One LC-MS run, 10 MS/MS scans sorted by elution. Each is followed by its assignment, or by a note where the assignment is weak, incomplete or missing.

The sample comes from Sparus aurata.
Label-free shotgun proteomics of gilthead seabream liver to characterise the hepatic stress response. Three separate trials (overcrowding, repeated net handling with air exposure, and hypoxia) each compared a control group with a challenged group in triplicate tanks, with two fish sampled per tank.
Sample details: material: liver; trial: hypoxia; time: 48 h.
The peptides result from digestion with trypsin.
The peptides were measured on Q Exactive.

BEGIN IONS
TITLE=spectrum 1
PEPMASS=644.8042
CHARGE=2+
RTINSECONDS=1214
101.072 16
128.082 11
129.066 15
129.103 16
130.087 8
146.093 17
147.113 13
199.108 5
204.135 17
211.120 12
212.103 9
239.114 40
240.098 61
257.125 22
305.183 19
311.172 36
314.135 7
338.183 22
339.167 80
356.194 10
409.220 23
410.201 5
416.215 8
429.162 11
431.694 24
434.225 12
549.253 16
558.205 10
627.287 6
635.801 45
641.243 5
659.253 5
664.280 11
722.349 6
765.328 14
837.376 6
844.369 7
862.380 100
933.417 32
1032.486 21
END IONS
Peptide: QQVAPTDDETGK (confidence 0.99)
Peak labels: 101.072 (a1); 129.103 (y1-18); 130.087 (y1-17); 147.113 (y1); 199.108 (int PT); 204.135 (y2); 239.114 (b2-18); 240.098 (b2-17); 257.125 (b2); 305.183 (y3); 314.135 (int PTD); 338.183 (b3-18); 339.167 (b3-17); 356.194 (b3); 409.220 (b4-18); 410.201 (b4-17); 416.215 (y4-18); 429.162 (int PTDD); 431.694 (y8^2+); 434.225 (y4); 549.253 (y5); 558.205 (int PTDDE); 635.801 (prec-18^2+); 659.253 (int PTDDET); 664.280 (y6); 722.349 (b7-18); 765.328 (y7); 837.376 (b8-18); 844.369 (y8-18); 862.380 (y8); 933.417 (y9); 1032.486 (y10)

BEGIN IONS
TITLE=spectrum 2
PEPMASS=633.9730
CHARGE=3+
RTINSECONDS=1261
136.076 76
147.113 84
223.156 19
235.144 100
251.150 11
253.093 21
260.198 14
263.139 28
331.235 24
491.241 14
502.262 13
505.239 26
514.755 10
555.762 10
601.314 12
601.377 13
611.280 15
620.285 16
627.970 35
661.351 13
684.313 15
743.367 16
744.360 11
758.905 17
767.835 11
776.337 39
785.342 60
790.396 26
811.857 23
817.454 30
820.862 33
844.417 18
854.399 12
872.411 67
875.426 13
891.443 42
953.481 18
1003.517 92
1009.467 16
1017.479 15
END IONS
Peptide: EADRLASEHTEQSDAIK (confidence 0.99)
Peak labels: 147.113 (y1); 260.198 (y2); 331.235 (y3); 505.239 (b9^2+); 514.755 (y9^2+); 555.762 (b10^2+); 611.280 (b11-18^2+); 620.285 (b11^2+); 627.970 (prec-18^3+); 661.351 (y6); 684.313 (b12^2+); 743.367 (b7); 776.337 (b14-18^2+); 785.342 (b14^2+); 790.396 (y7); 811.857 (b15-18^2+); 820.862 (b15^2+); 844.417 (a8); 854.399 (b8-18); 872.411 (b8); 891.443 (y8); 1009.467 (b9)

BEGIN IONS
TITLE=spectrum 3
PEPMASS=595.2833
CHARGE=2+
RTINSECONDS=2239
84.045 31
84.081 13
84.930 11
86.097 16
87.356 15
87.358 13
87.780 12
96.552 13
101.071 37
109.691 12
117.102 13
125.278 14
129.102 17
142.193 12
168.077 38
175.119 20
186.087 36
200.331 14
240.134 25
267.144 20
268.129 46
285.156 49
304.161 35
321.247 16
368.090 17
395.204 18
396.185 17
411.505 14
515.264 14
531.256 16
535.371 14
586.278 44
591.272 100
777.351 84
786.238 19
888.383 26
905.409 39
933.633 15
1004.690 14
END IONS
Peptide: QGVQWGTEER (confidence 0.99)
Peak labels: 84.045 (Imm-E-18); 101.071 (a1); 168.077 (b2-18); 175.119 (y1); 186.087 (b2); 267.144 (b3-18); 268.129 (b3-17); 285.156 (b3); 304.161 (y2); 395.204 (b4-18); 396.185 (b4-17); 531.256 (y9^2+); 586.278 (prec-18^2+); 591.272 (y5); 777.351 (y6); 888.383 (y7-17); 905.409 (y7)

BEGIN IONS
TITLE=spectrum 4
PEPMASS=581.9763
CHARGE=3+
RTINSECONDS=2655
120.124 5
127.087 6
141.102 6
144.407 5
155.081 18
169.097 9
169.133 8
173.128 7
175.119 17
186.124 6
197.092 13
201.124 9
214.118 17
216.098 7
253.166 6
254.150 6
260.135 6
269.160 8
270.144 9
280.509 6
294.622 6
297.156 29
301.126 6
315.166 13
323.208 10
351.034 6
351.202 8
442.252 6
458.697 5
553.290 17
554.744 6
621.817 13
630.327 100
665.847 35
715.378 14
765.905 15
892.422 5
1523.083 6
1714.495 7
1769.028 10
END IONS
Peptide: VNTVAPGPVSGTEGFRR (confidence 0.90)
Peak labels: 127.087 (int PG-28); 141.102 (int AP-28); 155.081 (int PG); 169.097 (int AP); 173.128 (int TV-28); 175.119 (y1); 186.124 (a2); 197.092 (b2-17); 201.124 (int TV); 214.118 (b2); 216.098 (int NT); 254.150 (int GPV); 297.156 (b3-18); 315.166 (b3); 351.202 (int PGPV); 553.290 (y10^2+); 621.817 (y12-17^2+); 630.327 (y12^2+); 665.847 (y13^2+); 715.378 (y14^2+); 765.905 (y15^2+); 892.422 (y8-17)

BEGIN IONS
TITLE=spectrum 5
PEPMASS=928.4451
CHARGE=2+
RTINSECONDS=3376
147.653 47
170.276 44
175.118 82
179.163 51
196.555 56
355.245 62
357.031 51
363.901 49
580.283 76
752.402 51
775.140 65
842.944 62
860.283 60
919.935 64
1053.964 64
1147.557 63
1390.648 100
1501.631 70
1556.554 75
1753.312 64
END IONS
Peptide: VVREYEELEENYQR (confidence 0.90)
Peak labels: 175.118 (y1); 355.245 (b3); 580.283 (y4); 919.935 (prec-17^2+); 1147.557 (b9); 1390.648 (b11); 1501.631 (y11)

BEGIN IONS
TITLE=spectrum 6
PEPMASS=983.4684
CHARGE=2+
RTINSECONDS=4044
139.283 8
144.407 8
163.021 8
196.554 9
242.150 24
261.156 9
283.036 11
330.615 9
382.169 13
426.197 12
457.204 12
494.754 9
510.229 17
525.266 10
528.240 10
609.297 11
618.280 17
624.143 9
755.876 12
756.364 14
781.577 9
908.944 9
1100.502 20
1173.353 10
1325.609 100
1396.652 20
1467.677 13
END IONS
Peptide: IGGDGVAAPQTNEFGYGGQK (confidence 0.90)
Peak labels: 242.150 (int VAA); 382.169 (b5-18); 609.297 (y6); 756.364 (y7); 1100.502 (y10); 1325.609 (y12); 1396.652 (y13); 1467.677 (y14)

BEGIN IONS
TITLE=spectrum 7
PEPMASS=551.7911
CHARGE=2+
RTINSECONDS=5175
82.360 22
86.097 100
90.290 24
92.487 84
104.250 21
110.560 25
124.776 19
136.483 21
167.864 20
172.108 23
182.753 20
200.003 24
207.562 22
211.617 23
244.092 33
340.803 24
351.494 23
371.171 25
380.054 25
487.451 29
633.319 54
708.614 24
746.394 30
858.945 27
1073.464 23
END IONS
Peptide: ENLLEEVTR (confidence 0.90)
Peak labels: 86.097 (Imm-L/I); 244.092 (b2); 633.319 (y5); 746.394 (y6)

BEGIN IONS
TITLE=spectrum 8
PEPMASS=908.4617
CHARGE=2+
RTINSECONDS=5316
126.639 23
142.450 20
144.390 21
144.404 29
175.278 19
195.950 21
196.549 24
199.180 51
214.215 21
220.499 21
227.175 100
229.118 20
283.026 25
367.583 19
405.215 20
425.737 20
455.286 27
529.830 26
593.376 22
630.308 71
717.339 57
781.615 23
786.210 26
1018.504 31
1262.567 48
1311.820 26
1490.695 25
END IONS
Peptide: LLVEVDESTLSPEEQK (confidence 0.90)
Peak labels: 199.180 (a2); 227.175 (b2); 229.118 (int VE); 455.286 (b4); 630.308 (y5); 717.339 (y6); 1018.504 (y9); 1262.567 (y11); 1490.695 (y13)

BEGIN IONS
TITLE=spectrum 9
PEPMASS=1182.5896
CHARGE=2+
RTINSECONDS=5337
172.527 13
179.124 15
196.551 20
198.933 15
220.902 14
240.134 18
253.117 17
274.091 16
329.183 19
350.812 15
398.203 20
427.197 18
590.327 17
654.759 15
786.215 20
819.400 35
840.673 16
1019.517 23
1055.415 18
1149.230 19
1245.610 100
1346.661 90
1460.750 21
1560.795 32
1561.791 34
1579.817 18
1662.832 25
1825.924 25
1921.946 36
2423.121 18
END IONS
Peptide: LSGANPYTTITPESIDNKWEK (confidence 0.90)
Peak labels: 240.134 (b3-18); 329.183 (b4); 590.327 (y4); 819.400 (y6); 1019.517 (y8); 1245.610 (y10); 1346.661 (y11); 1560.795 (y13); 1561.791 (y13 iso1); 1921.946 (y16)

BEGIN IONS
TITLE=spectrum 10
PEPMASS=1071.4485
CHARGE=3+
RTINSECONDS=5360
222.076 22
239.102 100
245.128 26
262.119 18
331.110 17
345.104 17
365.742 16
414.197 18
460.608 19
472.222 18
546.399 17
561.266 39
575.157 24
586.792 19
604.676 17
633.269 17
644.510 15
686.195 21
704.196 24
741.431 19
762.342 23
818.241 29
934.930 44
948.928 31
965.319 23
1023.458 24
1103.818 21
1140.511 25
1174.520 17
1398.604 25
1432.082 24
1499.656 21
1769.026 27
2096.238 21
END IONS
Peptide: FPSSAAGGSGPSHGSGGTGSGPVFNEDNDDDLYG (confidence 0.60)
Peak labels: 239.102 (y2); 245.128 (b2); 345.104 (int DND); 414.197 (int PSSAA); 472.222 (b5-18); 561.266 (b6); 762.342 (b9); 948.928 (b23^2+); 1140.511 (b13); 1398.604 (b17); 1432.082 (y31-18^2+); 1499.656 (b18)